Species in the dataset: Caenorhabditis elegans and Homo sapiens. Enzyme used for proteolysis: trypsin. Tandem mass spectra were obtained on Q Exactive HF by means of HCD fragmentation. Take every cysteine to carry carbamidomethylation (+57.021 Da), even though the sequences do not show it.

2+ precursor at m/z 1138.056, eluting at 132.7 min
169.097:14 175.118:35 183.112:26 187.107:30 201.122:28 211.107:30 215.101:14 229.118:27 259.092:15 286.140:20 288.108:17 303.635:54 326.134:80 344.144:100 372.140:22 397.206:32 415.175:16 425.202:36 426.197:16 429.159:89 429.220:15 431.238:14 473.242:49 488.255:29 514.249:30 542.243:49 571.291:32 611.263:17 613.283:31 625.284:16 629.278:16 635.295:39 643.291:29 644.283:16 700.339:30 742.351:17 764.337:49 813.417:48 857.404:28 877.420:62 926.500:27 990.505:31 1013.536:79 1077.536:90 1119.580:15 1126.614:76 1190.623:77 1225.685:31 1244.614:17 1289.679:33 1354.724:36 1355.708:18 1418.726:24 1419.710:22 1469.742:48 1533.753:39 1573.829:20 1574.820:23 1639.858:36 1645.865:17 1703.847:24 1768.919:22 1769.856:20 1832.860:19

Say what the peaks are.
y1 +R 175.118
y4 +NAA 431.238
y5 +G 488.255
y6 +M(ox) 635.295
y7 +E 764.337
y8 +L 877.420
y9 +L 990.505
y10 +S 1077.536
y11 +L 1190.623
y12 +V 1289.679
y13 +E 1418.726
y14 +D 1533.753
y16 +GL 1703.847
b2 +EV 229.118
b3 +D 344.144
b6 +VEG 629.278
b7 +L 742.351
y6-CH4SO 571.291
y7-CH4SO 700.339
y8-CH4SO 813.417
y9-CH4SO 926.500
y10-CH4SO 1013.536
y11-CH4SO 1126.614
y12-CH4SO 1225.685
y13-CH4SO 1354.724
y16-CH4SO 1639.858
b2-H2O 211.107
b3-H2O 326.134
b4-H2O 425.202
b6-H2O 611.263
b16-H2O 1769.856
a2 201.122
int VD-CO 187.107
int VD 215.101
int VEG 286.140

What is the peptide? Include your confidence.
  EVDVEGLDEVLSLLEM(ox)GNAAR: almost certain

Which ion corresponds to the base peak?
m/z 344.144 is assigned as b3, that is, the first 3 residues (EVD), charge 1+.

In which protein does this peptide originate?
Kinesin-like protein KIF7 (KIF7, Q2M1P5, Homo sapiens), residues 183 to 203.

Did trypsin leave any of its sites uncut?
The peptide contains none.